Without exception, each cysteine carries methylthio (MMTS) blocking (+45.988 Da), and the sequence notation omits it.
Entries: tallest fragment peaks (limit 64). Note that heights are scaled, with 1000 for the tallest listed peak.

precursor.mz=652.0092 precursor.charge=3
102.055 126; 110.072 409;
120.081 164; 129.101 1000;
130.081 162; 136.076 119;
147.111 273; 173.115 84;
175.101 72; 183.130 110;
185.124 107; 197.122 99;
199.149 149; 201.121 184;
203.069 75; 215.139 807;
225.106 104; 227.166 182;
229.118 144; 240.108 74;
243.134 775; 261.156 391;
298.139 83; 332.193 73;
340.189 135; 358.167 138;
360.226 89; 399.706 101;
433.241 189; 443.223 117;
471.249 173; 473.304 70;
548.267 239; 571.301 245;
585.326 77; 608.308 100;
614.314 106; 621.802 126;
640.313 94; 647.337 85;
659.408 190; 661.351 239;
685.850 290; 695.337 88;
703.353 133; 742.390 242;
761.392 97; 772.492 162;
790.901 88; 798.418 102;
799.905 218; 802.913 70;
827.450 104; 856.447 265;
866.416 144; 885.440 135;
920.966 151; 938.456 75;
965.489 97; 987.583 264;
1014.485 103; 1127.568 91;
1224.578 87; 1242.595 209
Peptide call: LELDLKDLESHIDTANK 0.99
PTMs: none; Monoisotopic mass: 1953.0055 Da; Share of listed intensity explained: 69%; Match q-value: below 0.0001; Protein: Myosin-9 (MYH9, P14105); Measured neutral mass: 1953.006 Da; Residues the ladder does not order: none
What each peak is:
mz,ion
102.06,imm E
110.07,imm H
129.10,y1-H2O
147.11,y1
201.12,internal-LD-CO
215.14,a2
229.12,internal-LD
243.13,b2
261.16,y2
332.19,y3
399.71,y7++
433.24,y4
443.22,y8++
471.25,b4
548.27,y5
571.30,y15+++
614.31,y16+++
621.80,y11++
647.34,b11++
661.35,y6
685.85,y12++
742.39,y13++
761.39,b13++
790.90,y14-H2O++
799.91,y14++
802.91,b14-H2O++
827.45,b7
856.45,y15++
885.44,y8
920.97,y16++
1014.49,y9
1127.57,y10
1224.58,y11-H2O
1242.60,y11

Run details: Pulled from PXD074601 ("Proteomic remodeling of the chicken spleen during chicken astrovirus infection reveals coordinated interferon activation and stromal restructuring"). Organism(s): Gallus gallus. Recorded for this sample: strain: specific-pathogen-free White Leghorn; material: spleen; time: 4 days post-infection. Enzymatic digestion was performed using trypsin. Note that the instrument was Q Exactive.